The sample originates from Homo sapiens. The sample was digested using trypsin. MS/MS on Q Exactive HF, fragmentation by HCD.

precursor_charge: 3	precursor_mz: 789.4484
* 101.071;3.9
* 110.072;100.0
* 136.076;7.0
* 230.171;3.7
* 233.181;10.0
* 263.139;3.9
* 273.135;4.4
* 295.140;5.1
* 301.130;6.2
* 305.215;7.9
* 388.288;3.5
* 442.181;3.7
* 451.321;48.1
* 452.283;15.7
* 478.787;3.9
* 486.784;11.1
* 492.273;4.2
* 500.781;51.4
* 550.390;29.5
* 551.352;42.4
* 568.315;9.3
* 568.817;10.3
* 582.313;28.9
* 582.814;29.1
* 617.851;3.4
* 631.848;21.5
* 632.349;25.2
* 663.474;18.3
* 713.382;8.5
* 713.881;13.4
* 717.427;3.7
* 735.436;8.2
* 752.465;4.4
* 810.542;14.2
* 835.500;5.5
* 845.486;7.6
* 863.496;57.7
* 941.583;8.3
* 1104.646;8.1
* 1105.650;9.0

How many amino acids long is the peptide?
Residue count: 14.

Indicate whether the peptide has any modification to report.
Yes. Modification(s): a TMTpro tag on the N-terminus and a TMTpro tag on K14.

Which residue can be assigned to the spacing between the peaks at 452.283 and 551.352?
The gap amounts to 99.069; the matching residue is valine (V) at residue mass 99.068.

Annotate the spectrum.
101.071: Q immonium, 110.072: H immonium, 136.076: Y immonium, 263.139: int(YV), 273.135: int(HY-CO), 301.130: int(HY), 305.215: whole tag, 442.181: int(YMF), 451.321: y1, 452.283: b1, 492.273: b6-NH3²⁺, 500.781: b6²⁺, 550.390: y2, 551.352: b2, 582.313: b7²⁺, 582.814: b7²⁺ iso1, 631.848: b8²⁺, 632.349: b8²⁺ iso1, 663.474: y3, 713.382: b9²⁺, 713.881: b9²⁺ iso1, 717.427: b4-H2O, 735.436: b4, 810.542: y4, 835.500: a5, 845.486: b5-H2O, 863.496: b5, 941.583: y5, 1104.646: y6, 1105.650: y6 iso1

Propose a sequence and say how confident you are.
1. [TMTpro]-FVPSQHYVYMFLVK[TMTpro] (99%)

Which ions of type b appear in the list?
b1, b2, b4, b5, b6, b7, b8 and b9.

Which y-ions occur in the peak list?
y1, y2, y3, y4, y5 and y6.

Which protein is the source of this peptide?
Neutrophil cytosol factor 1 (NCF1, P14598), residues 18 to 31.